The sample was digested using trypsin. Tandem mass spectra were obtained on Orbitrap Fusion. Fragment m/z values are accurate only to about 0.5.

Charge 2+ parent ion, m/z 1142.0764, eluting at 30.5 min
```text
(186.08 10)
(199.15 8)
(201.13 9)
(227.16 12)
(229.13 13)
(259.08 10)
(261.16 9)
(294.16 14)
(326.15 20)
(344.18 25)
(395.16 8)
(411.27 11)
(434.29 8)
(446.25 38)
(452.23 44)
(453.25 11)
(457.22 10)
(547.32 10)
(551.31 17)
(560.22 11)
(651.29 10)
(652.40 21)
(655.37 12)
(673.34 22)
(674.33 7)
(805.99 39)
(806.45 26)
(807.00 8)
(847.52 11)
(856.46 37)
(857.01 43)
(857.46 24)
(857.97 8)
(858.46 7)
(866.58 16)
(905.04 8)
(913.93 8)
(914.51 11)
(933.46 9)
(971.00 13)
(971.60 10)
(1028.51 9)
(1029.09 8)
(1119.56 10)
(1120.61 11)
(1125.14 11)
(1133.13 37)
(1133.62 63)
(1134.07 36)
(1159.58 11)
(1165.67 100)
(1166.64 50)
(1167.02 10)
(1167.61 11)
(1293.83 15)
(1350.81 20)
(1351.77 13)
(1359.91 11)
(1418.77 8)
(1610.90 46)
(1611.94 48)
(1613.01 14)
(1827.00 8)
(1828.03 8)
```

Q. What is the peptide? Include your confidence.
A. EVDIDTPYGKPSDTITVGTFK
How sure: 0.99
Next best: n/a

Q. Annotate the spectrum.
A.
294.16 y2 +FK
395.16 y3 +T
452.23 y4 +G
551.31 y5 +V
652.40 y6 +T
866.58 y8 +TI
1165.67 y11 +PSD
1293.83 y12 +K
1350.81 y13 +G
1610.90 y15 +PY
805.99 y15(2+)
856.46 y16(2+) +T
1827.00 y17 +D
913.93 y17(2+)
971.00 y18(2+) +I
1028.51 y19(2+) +D
229.13 b2 +EV
344.18 b3 +D
457.22 b4 +I
673.34 b6 +DT
933.46 b8 +PY
434.29 y4-H2O
847.52 y16-H2O(2+)
905.04 y17-H2O(2+)
326.15 b3-H2O
655.37 b6-H2O
201.13 a2
1133.13 parent-H2O(2+)
453.25 y4 M+1
674.33 b6 M+1
1166.64 y11 M+1
1351.77 y13 M+1
1611.94 y15 M+1
1828.03 y17 M+1

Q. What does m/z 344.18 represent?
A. Identity of m/z 344.18: b3 - the first 3 residues (EVD), charge 1+.